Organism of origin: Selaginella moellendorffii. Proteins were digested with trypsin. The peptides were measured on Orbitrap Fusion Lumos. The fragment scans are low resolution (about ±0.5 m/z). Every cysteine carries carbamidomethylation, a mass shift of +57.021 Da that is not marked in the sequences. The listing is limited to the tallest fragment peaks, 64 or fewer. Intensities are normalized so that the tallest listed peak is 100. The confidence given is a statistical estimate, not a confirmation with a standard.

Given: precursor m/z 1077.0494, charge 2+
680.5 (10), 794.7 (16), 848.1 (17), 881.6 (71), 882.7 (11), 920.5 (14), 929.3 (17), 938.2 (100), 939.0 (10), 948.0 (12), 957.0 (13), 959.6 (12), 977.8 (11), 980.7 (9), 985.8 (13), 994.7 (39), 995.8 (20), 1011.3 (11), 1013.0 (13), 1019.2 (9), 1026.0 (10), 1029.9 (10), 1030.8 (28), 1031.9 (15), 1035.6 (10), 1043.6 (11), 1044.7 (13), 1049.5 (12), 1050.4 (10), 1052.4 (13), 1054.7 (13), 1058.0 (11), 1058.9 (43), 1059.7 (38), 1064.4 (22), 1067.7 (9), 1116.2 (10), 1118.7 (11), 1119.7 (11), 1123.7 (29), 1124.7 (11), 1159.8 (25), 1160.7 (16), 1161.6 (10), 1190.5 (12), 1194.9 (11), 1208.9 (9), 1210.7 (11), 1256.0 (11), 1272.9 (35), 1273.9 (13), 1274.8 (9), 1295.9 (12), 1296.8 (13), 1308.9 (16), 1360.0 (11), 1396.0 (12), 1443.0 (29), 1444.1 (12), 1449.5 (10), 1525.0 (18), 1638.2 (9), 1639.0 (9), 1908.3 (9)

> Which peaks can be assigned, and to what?
881.6 -> y8, 994.7 -> y9, 1272.9 -> b12, 1123.7 -> y10, 1030.8 -> b10, 1159.8 -> b11, 995.8 -> y9 iso1, 1525.0 -> y14, 1160.7 -> b11 iso1, 1308.9 -> y12, 794.7 -> y7, 1031.9 -> b10 iso1, 1273.9 -> b12 iso1, 1396.0 -> y13, 959.6 -> b9, 1360.0 -> b13, 882.7 -> y8 iso1, 977.8 -> y9-NH3, 1124.7 -> y10 iso1, 1194.9 -> y11, 680.5 -> y6, 1639.0 -> y15 iso1, 1908.3 -> b18, 1638.2 -> y15

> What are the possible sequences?
ALLAFLESNAEISNSEAFAR (confident, 99%)

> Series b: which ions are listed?
b9, b10, b11, b12, b13 and b18.